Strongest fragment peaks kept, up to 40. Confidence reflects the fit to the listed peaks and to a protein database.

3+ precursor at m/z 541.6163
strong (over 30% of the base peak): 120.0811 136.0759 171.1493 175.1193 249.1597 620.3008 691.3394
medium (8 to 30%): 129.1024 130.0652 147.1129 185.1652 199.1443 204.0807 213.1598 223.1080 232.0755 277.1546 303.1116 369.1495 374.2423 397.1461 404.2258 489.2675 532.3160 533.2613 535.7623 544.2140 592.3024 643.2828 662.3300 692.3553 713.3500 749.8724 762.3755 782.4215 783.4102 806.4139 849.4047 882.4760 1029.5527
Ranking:
1. LYAALLESAASESAAR - secure, 99%
Molecular formula: C70H115N19O25 | Precursor error: -2.5 ppm | Share of listed intensity explained: 33% | From protein: ATP synthase gamma chain (atpG, Q0RDB3) | Precursor neutral mass: 1621.827 Da | Residues the ladder does not order: L1-Y2, A3-L5, L6-E7, S11-E12, S13-A15
Assignments:
- 175.1193: y1
- 404.2258: y4
- 620.3008: y6
- 691.3394: y7
- 762.3755: y8
- 849.4047: y9
- 277.1546: b2
- 532.3160: b5
- 249.1597: a2
- 136.0759: imm. Y

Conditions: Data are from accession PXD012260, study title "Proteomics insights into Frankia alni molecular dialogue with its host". The sample was prepared from Frankia alni ACN14a. Sample conditions: strain: ACN14a. Enzymatic digestion was performed using trypsin. Mass spectrometer used: Q Exactive.